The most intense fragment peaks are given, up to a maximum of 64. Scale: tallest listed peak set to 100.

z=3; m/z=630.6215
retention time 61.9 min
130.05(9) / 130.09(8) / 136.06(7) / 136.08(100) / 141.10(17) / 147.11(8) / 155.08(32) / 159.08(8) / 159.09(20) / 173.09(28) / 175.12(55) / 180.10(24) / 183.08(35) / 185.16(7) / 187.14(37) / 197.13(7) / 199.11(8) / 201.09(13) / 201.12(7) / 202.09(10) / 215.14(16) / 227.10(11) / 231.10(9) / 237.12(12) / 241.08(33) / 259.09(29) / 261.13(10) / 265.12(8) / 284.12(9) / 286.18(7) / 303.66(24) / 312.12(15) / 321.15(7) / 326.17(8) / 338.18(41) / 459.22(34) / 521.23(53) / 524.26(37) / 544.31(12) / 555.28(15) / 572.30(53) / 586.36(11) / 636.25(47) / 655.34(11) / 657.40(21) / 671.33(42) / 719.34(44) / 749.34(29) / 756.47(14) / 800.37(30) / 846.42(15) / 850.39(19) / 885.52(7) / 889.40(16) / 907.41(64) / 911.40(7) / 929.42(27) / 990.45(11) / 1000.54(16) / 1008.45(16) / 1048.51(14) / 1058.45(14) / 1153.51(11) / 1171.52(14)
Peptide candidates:
1. K(cam)GTDIM(ox)YTGTLDC(cam)WR [0.50]
2. (cam)-KGTDIM(ox)YTGTLDC(cam)WR [0.20]
The doubt is over which residue is modified.
Precursor neutral mass: 1888.843 Da
Matched peaks, taking the likeliest candidate:
130.05(9) "unassigned" / 130.09(8) "unassigned" / 136.06(7) "unassigned" / 136.08(100) "Imm-Y" / 141.10(17) "unassigned" / 147.11(8) "unassigned" / 155.08(32) "unassigned" / 159.08(8) "int(GT)" / 159.09(20) "Imm-W" / 173.09(28) "unassigned" / 175.12(55) "y1" / 180.10(24) "unassigned" / 183.08(35) "unassigned" / 185.16(7) "unassigned" / 187.14(37) "int(TL-CO)" / 197.13(7) "int(TL-H2O)" / 199.11(8) "unassigned" / 201.09(13) "unassigned" / 201.12(7) "unassigned" / 202.09(10) "unassigned" / 215.14(16) "int(TL)" / 227.10(11) "unassigned" / 231.10(9) "unassigned" / 237.12(12) "int(YT-CO)" / 241.08(33) "unassigned" / 259.09(29) "unassigned" / 261.13(10) "int(IM(ox))" / 265.12(8) "int(YT)" / 284.12(9) "unassigned" / 286.18(7) "unassigned" / 303.66(24) "unassigned" / 312.12(15) "unassigned" / 321.15(7) "unassigned" / 326.17(8) "unassigned" / 338.18(41) "unassigned" / 459.22(34) "b4" / 521.23(53) "y3" / 524.26(37) "unassigned" / 544.31(12) "a5" / 555.28(15) "b5-NH3" / 572.30(53) "b5" / 586.36(11) "unassigned" / 636.25(47) "y4" / 655.34(11) "b6-CH4SO" / 657.40(21) "unassigned" / 671.33(42) "unassigned" / 719.34(44) "b6" / 749.34(29) "y5" / 756.47(14) "unassigned" / 800.37(30) "unassigned" / 846.42(15) "unassigned" / 850.39(19) "y6" / 885.52(7) "unassigned" / 889.40(16) "y7-H2O" / 907.41(64) "y7" / 911.40(7) "unassigned" / 929.42(27) "unassigned" / 990.45(11) "y8-H2O" / 1000.54(16) "unassigned" / 1008.45(16) "y8" / 1048.51(14) "unassigned" / 1058.45(14) "unassigned" / 1153.51(11) "y9-H2O" / 1171.52(14) "y9"

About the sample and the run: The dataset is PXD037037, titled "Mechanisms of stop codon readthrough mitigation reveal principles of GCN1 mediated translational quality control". Organisms in this study: Caenorhabditis elegans and Homo sapiens. Proteins were proteolysed with trypsin. Acquisition details: instrument Q Exactive HF, fragmentation HCD.